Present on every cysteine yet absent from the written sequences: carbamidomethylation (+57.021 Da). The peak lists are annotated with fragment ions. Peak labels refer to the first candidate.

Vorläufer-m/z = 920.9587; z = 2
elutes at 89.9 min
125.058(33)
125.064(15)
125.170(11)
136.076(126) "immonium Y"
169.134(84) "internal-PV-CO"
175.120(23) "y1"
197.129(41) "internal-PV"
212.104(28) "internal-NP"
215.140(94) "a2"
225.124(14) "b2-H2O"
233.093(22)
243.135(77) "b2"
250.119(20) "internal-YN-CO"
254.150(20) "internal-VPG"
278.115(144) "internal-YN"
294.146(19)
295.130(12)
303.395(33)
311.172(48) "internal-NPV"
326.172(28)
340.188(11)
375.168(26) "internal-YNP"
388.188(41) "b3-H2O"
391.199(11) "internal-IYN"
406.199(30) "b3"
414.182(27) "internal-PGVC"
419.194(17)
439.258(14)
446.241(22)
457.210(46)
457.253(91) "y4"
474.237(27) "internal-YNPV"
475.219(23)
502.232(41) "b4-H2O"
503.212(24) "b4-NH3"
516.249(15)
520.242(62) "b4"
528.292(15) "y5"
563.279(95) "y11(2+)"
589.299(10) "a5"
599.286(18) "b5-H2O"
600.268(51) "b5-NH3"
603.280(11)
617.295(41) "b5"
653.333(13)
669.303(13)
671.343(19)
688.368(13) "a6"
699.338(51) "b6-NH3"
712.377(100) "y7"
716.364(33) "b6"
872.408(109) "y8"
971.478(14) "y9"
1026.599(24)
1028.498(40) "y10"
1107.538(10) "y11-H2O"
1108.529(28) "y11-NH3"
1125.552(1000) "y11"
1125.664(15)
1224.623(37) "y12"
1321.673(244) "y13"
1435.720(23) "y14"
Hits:
- EIYNPVPGVCPSAPANR, probability 0.99
Modifications: only the fixed ones | Calculated monoisotopic mass: 1839.8938 Da | Bonds covered: 12 of 16 | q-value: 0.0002 | Observed mass: 1839.903 Da | Residues whose order the peaks leave open: E1-I2, P11-S12, P14-N16

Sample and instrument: Derived from Drosophila melanogaster. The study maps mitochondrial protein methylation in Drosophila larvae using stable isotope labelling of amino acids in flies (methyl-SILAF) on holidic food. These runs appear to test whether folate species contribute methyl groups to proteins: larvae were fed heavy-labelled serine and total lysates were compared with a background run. Peptides were produced with trypsin as the protease. The peptide ions were fragmented by HCD.